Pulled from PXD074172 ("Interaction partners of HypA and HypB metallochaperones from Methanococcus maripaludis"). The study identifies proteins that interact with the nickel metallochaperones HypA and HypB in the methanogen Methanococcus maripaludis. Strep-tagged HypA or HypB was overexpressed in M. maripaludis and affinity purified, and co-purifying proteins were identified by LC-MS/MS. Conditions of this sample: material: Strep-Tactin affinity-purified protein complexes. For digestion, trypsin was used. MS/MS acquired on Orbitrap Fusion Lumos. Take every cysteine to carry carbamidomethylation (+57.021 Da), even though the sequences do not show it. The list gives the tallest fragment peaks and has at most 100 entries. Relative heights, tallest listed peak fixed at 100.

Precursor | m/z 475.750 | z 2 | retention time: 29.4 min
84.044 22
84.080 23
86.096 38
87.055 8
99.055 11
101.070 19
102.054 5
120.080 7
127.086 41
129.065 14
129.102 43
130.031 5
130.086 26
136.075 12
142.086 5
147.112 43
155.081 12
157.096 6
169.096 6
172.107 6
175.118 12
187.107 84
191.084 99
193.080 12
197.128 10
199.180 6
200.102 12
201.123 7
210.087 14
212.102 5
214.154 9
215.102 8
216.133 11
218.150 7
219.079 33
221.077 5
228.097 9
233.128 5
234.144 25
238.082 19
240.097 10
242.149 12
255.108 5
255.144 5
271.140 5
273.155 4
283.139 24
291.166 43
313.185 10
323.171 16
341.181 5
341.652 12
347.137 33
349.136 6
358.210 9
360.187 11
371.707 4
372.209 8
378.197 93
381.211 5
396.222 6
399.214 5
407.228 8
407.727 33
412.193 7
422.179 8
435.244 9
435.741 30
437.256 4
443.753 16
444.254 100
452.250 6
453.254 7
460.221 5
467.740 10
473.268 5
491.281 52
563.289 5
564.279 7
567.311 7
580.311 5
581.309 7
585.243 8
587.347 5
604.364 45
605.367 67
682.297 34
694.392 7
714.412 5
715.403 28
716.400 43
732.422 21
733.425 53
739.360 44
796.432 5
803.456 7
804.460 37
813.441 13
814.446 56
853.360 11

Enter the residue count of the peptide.
Number of residues: 9.

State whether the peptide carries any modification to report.
Yes. Reportable: oxidation on M1.

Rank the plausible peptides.
1. M[Oxidation]AQLLSGSK (confidence 99%)

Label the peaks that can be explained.
y1 147.11; y2 234.14; y3 291.17; y4 378.20; y5 491.28; y6 604.36; y7 732.42; y8 803.46; b2 219.08; b3 347.14; b4 460.22; y1-H2O 129.10; y1-NH3 130.09; y2-H2O 216.13; y3-H2O 273.16; y4-H2O 360.19; y5-H2O 473.27; y7-H2O 714.41; y7-NH3 715.40; b2-CH4SO 155.08; b3-CH4SO 283.14; b4-CH4SO 396.22; a2 191.08; precursor-CH4SO++ 443.75; int AQL 313.19; Imm-Q-NH3 84.04; Imm-K-NH3 84.08; Imm-L/I 86.10; Imm-Q 101.07

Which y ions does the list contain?
y1, y2, y3, y4, y5, y6, y7 and y8.

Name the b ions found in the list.
b2, b3 and b4.

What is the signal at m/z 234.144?
m/z: 234.144 | Ion: y2 | Description: the last 2 residues (SK), charge 1+